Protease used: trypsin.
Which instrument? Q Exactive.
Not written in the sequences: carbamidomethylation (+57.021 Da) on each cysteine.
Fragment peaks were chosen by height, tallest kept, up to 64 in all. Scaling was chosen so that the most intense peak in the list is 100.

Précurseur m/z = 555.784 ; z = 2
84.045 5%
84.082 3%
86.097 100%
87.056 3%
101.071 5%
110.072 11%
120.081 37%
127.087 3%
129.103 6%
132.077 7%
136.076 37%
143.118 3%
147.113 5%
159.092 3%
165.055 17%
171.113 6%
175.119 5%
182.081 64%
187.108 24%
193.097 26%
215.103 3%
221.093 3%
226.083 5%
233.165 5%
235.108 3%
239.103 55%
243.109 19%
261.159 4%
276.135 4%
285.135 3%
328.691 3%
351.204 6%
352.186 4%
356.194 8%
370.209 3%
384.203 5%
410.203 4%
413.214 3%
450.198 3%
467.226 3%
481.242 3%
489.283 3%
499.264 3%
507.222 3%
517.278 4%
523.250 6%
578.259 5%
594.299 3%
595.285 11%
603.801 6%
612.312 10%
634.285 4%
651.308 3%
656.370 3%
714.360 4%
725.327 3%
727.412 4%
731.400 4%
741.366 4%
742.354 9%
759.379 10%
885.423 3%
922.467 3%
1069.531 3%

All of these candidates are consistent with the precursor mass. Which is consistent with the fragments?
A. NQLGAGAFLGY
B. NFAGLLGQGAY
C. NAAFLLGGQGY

Candidate A: NQLGAGAFLGY. Count the b and y ions that match: 8 for A, 1 for B and 4 for C.

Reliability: 99%
Identified fragments:
| m/z | ion |
|---|---|
| 84.045 | immonium Q-NH3 |
| 86.097 | immonium L/I |
| 87.056 | a1 |
| 101.071 | immonium Q |
| 120.081 | immonium F |
| 136.076 | immonium Y |
| 143.118 | int. LG-CO |
| 171.113 | int. LG |
| 182.081 | y1 |
| 221.093 | y2-H2O |
| 226.083 | b2-NH3 |
| 233.165 | int. FL-CO |
| 239.103 | y2 |
| 243.109 | b2 |
| 261.159 | int. FL |
| 276.135 | int. GAF |
| 352.186 | y3 |
| 356.194 | b3 |
| 370.209 | int. QLGA |
| 413.214 | b4 |
| 467.226 | b5-NH3 |
| 481.242 | y4-H2O |
| 594.299 | b7-H2O |
| 595.285 | b7-NH3 |
| 612.312 | b7 |
| 741.366 | b8-H2O |
| 742.354 | b8-NH3 |
| 759.379 | b8 |